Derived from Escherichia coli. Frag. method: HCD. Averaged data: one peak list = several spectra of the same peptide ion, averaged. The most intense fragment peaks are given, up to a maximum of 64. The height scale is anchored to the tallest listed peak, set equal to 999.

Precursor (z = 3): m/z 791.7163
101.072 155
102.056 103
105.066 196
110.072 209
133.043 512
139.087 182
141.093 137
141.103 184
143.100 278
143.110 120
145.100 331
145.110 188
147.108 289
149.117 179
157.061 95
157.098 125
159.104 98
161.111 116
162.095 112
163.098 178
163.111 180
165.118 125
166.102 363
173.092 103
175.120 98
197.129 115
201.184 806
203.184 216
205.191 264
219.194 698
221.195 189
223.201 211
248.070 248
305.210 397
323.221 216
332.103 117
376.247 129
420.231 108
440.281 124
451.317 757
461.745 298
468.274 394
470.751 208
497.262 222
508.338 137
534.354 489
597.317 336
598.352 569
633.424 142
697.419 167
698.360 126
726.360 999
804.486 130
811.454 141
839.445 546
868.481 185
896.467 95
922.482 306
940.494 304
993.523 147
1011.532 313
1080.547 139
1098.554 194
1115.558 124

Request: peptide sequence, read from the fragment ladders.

The uncharged mass of the precursor at m/z 791.7163 (3+) is 2372.127 Da.

y ladder from the C-terminus, baseline water + proton = 19.018:
y1 451.317: +432.299 = K(+304.21)
y2 598.352: +147.035 = M(+15.99)
y3 697.419: +99.067 = V
y4 811.454: +114.035 = N
y5 868.481: +57.027 = G
y? 1115.558: +247.077 = residues not identified by this step
Remaining mass between the last y ion and MH+: 1257.58 = residues not identified by this step

b series (read from the N-terminus; start 1.007, a proton):
b1 468.274: +467.267 = Y with the terminal +304.21
b2 597.317: +129.043 = E
b3 726.360: +129.043 = E
b4 839.445: +113.085 = L/I
b5 940.494: +101.049 = T
b6 1011.532: +71.038 = A
b7 1098.554: +87.022 = S

Across the two ladders, b 1098.554 to the complement of y 1115.558: 160.03 = maybe C + G; order not shown

Putting the steps together: [iTRAQ8plex]-YEELTAS[gap 160.03][gap 247.077]GNVM[Oxidation]K[iTRAQ8plex]. This is not a full sequence. L is written for L/I.

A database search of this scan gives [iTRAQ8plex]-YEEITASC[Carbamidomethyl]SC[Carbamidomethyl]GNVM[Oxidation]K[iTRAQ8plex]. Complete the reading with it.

- C[Carbamidomethyl]: calculated 160.031, observed 160.03
- SC[Carbamidomethyl]: calculated 247.063, observed 247.077
Calculated mass 2372.127 Da; observed 2372.127 Da.

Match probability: 99%
Assignments:
726.360  b3
451.317  y1
598.352  y2
839.445  b4
133.043  immonium C(cam)
534.354  y2-CH4SO
305.210  cleaved tag
468.274  b1
597.317  b2
1011.532  b6
922.482  b5-H2O
940.494  b5
1098.554  b7
868.481  y5
697.419  y3
993.523  b6-H2O
633.424  y3-CH4SO
811.454  y4
1080.547  b7-H2O
804.486  y5-CH4SO
698.360  a3
440.281  a1
1115.558  y7
332.103  int(C[Carbamidomethyl]GN)
102.056  immonium E